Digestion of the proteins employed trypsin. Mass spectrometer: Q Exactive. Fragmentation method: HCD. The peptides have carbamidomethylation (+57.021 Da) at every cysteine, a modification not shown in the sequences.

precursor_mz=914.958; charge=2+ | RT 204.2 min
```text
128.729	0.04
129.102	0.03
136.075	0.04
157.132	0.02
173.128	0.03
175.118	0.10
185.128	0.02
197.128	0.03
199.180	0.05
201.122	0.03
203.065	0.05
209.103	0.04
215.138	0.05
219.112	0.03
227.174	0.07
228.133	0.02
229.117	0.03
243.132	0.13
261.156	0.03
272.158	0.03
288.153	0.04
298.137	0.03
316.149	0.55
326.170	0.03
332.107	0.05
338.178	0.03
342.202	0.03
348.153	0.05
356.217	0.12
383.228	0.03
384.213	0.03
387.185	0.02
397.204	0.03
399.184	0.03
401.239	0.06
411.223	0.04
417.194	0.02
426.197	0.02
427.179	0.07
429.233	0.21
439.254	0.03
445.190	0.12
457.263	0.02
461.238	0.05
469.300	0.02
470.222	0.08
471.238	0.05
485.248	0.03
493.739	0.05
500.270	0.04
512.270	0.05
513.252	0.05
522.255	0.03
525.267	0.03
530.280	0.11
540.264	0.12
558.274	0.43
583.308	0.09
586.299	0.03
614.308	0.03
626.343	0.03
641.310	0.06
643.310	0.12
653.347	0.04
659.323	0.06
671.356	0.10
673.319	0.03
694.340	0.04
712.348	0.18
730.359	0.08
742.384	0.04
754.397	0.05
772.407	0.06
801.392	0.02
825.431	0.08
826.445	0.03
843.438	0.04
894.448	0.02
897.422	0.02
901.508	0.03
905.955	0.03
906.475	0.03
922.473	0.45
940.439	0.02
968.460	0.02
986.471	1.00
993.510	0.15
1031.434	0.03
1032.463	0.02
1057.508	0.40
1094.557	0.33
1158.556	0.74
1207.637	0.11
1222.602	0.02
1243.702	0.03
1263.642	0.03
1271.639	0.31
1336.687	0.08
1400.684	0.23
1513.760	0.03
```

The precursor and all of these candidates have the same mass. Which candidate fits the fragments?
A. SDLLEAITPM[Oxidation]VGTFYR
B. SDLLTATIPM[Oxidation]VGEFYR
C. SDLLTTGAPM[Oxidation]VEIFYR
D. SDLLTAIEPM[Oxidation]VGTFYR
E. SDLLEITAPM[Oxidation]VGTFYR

Result: E, SDLLEITAPM[Oxidation]VGTFYR. Ion matches (b and y): 16 for A, 9 for B, 10 for C, 16 for D and 19 for E.

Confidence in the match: very high
Peak assignments: imm(Y) at 136.075; y1 at 175.118; internal-IT-H2O at 197.128; internal-LL-CO at 199.180; internal-DL-CO at 201.122; b2 at 203.065; internal-IT at 215.138; internal-LL at 227.174; internal-DL at 229.117; internal-LE at 243.132; a3 at 288.153; b3-H2O at 298.137; b3 at 316.149; y2 at 338.178; internal-DLL at 342.202; internal-LLE at 356.217; internal-ITAP at 383.228; a4 at 401.239; b4-H2O at 411.223; b4 at 429.233; internal-LEIT at 457.263; internal-LLEI at 469.300; y3 at 485.248; y8^2 at 493.739; a5 at 530.280; b5-H2O at 540.264; b5 at 558.274; y4 at 586.299; b6-H2O at 653.347; b6 at 671.356; y6 at 742.384; b7-H2O at 754.397; b7 at 772.407; b8-H2O at 825.431; b8 at 843.438; p-H2O^2 at 905.955; y8-CH4SO at 922.473; y8-H2O at 968.460; y8 at 986.471; y9-CH4SO at 993.510; y9 at 1057.508; y10-CH4SO at 1094.557; y10 at 1158.556; y11-CH4SO at 1207.637; y11 at 1271.639; y12-CH4SO at 1336.687; y12 at 1400.684; y13 at 1513.760